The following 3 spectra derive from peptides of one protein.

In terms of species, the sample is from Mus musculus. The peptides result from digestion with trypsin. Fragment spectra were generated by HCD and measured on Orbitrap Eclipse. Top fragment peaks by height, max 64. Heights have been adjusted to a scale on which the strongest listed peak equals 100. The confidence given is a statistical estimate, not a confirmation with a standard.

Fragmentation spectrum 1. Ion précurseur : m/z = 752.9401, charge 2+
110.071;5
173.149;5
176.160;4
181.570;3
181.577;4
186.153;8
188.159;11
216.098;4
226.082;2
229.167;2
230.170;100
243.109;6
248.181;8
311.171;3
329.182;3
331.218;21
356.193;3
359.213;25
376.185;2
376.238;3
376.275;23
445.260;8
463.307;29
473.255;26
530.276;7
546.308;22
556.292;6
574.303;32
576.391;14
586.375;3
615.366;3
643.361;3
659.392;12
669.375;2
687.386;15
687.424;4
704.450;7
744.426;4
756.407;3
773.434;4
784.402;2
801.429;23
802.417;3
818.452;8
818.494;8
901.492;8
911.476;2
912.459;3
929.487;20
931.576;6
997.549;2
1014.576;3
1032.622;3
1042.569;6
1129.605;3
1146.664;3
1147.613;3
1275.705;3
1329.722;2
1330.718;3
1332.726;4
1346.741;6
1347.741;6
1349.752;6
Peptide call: [TMT6plex]-ENTLNQLSK[TMT6plex] [near certain, 99%]
Assignments:
216.098: NT internal
230.170: tag ion
243.109: NQ internal
311.171: NTL-18 internal
329.182: NTL internal
331.218: a1
356.193: LNQ internal
359.213: b1
376.275: y1
445.260: a2
463.307: y2
473.255: b2
546.308: a3
556.292: b3-18
574.303: b3
576.391: y3
659.392: a4
669.375: b4-18
687.386: b4
687.424: y4-17
704.450: y4
744.426: prec-17(2+)
773.434: a5
784.402: b5-17
801.429: b5
818.494: y5
901.492: a6
911.476: b6-18
912.459: b6-17
929.487: b6
931.576: y6
1014.576: a7
1032.622: y7
1042.569: b7
1129.605: b8
1146.664: y8

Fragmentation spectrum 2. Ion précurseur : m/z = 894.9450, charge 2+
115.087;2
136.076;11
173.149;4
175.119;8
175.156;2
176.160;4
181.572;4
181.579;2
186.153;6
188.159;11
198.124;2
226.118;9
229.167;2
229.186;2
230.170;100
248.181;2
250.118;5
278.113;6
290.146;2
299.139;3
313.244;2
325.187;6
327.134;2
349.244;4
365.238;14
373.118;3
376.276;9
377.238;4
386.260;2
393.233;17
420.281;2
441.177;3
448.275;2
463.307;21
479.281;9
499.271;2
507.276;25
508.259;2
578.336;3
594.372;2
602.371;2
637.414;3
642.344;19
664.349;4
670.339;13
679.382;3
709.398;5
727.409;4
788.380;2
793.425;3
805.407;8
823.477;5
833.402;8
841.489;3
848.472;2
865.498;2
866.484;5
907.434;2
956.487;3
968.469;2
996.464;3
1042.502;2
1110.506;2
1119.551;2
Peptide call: [TMT6plex]-YNYYYNTDSK[TMT6plex] [near certain, 99%]
Assignments:
136.076: imm(Y)
230.170: tag ion
365.238: a1
376.276: y1
393.233: b1
441.177: NYY internal
463.307: y2
479.281: a2
507.276: b2
578.336: y3
642.344: a3
670.339: b3
679.382: y4
793.425: y5
805.407: a4
833.402: b4
956.487: y6
968.469: a5
996.464: b5
1110.506: b6
1119.551: y7

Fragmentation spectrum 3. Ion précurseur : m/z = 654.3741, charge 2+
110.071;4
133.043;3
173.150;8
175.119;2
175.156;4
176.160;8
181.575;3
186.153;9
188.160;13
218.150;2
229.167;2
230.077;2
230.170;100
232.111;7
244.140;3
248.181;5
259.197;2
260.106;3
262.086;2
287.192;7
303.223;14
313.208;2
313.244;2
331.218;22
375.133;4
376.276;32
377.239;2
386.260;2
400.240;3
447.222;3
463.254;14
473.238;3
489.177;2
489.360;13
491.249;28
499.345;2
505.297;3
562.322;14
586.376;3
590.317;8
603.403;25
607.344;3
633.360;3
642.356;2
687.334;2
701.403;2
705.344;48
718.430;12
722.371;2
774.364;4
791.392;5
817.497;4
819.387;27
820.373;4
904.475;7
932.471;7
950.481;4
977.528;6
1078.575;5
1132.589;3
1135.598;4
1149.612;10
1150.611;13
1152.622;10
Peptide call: [TMT6plex]-TC[Carbamidomethyl]VDNLK[TMT6plex] [near certain, 99%]
Assignments:
133.043: imm(C(cam))
230.077: DN internal
230.170: tag ion
232.111: C[Carbamidomethyl]V-28 internal
260.106: C[Carbamidomethyl]V internal
303.223: a1
331.218: b1
375.133: C[Carbamidomethyl]VD internal
376.276: y1
463.254: a2
473.238: b2-18
489.177: C[Carbamidomethyl]VDN internal
489.360: y2
491.249: b2
562.322: a3
586.376: y3-17
590.317: b3
603.403: y3
687.334: b4-18
701.403: y4-17
705.344: b4
718.430: y4
791.392: a5
817.497: y5
819.387: b5
904.475: a6
932.471: b6
977.528: y6

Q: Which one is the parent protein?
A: Ras GTPase-activating-like protein IQGAP2 (Iqgap2, Q3UQ44).